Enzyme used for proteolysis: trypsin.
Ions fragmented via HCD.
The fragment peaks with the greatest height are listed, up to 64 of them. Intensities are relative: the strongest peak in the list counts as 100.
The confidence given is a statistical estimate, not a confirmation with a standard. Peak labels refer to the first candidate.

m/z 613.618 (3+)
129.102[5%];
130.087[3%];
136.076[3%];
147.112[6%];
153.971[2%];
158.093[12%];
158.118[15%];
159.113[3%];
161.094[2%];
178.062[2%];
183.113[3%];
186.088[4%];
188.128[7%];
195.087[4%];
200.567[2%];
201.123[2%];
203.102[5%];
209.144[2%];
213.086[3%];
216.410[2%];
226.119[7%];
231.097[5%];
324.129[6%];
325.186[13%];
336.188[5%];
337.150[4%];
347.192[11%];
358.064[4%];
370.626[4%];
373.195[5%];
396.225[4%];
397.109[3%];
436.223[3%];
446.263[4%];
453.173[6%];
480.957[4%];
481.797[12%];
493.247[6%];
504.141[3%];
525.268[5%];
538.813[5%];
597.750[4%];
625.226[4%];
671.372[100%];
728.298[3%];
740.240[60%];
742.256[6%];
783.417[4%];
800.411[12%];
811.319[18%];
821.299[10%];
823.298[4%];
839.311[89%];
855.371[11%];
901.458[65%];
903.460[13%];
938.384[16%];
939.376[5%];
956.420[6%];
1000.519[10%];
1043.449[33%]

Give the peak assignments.
m/z 147.11: y1 +K
m/z 347.19: y3 +AE
m/z 446.26: y4 +V
m/z 671.37: y6 +PQ
m/z 336.19: y6^2
m/z 800.41: y7 +E
m/z 901.46: y8 +T
m/z 1000.52: y9 +V
m/z 195.09: b2 +GH
m/z 324.13: b3 +E
m/z 453.17: b4 +E
m/z 625.23: b6 +N[+0.9840]G
m/z 740.24: b7 +D
m/z 370.63: b7^2
m/z 839.31: b8 +V
m/z 938.38: b9 +V
m/z 129.10: y1-H2O
m/z 130.09: y1-NH3
m/z 821.30: b8-H2O
m/z 811.32: a8
m/z 183.11: int(VT-H2O)
m/z 201.12: int(VT)
m/z 203.10: int(TE-CO)
m/z 213.09: int(TE-H2O)
m/z 226.12: int(PQ)
m/z 231.10: int(TE)
m/z 325.19: int(PQV)
m/z 396.23: int(PQVA)
m/z 525.27: int(PQVAE)

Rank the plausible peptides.
- GHEEN[+0.9840]GDVVTEPQVAEK (prob. 99%)